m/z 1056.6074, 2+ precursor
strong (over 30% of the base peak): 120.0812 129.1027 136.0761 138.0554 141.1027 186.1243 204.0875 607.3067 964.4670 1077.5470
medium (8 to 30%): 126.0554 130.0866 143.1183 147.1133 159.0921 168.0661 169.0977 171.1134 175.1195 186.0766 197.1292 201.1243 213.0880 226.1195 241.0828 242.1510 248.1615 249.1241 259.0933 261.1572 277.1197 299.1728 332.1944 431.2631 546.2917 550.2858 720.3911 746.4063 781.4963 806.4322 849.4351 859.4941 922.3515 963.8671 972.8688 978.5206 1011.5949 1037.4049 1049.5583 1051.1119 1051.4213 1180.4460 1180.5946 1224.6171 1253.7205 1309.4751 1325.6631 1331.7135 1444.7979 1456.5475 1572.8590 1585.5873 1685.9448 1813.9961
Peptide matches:
* (cam)-KLQIQITELELSLDVANK	fair
* K(cam)LQIQITELELSLDVANK	speculative
Measured neutral mass: 2111.200 Da
Matched peaks for the first candidate: y1 = 147.11; y2 = 261.16; y3 = 332.19; y4 = 431.26; y5 = 546.29; y7 = 746.41; y8 = 859.49; y12 = 1331.71; y13 = 1444.80; y14 = 1572.86; y15 = 1685.94; y16 = 1814.00; b1 = 186.12; b6 = 781.50; b8 = 1011.59; b10 = 1253.72; y1-18 = 129.10; y1-17 = 130.09

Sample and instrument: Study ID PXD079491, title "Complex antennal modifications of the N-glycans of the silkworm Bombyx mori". Species sampled: Bombyx mori. Recorded for this sample: extract: HILIC glycopeptide enrichment, trypsin in-solution digest. Proteolysis: trypsin. Instrument: Q Exactive HF; fragmentation: HCD.